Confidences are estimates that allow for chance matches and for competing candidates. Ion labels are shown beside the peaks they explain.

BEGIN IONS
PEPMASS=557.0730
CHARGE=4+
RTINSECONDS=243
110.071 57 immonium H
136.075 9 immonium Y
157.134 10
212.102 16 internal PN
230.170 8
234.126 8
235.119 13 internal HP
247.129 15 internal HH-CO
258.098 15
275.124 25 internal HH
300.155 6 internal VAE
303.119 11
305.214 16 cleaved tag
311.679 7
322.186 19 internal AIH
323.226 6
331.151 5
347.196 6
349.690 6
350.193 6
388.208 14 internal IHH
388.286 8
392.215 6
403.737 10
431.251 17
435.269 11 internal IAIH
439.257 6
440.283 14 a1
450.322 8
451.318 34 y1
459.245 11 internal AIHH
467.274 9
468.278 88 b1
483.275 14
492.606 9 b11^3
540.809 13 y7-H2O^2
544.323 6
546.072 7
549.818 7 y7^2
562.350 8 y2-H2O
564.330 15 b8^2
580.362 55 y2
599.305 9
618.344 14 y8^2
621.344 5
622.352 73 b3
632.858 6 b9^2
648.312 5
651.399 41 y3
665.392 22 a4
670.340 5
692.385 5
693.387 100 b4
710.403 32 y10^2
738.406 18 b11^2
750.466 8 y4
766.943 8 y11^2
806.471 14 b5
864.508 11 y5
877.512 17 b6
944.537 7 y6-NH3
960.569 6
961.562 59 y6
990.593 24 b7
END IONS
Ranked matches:
  [TMTpro]-YPGAIAIHHPNVAEK[TMTpro], 0.99
Modifications: a TMTpro tag on the N-terminus and a TMTpro tag on K15
Molecular formula: C90[13C]14H163N23[15N]4O26
Calculated monoisotopic mass: 2224.2614 Da
Precursor error: +0.7 ppm
Matched intensity: 81%
Cleavages seen: 13 of 14
Protein match: Protease 1 (P15636)
Residues: 346-360
Precursor neutral mass: 2224.263 Da
Order taken from the database: P2-G3

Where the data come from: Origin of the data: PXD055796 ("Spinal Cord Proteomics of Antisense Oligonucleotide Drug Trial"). Origin (species): Homo sapiens. Sample conditions: run type: fraction series; material: spinal cord tissue; extract: high-pH reversed-phase peptide fraction; fraction: 06. Digestion of the proteins employed trypsin. Fragmentation by HCD; spectra measured on Orbitrap Astral.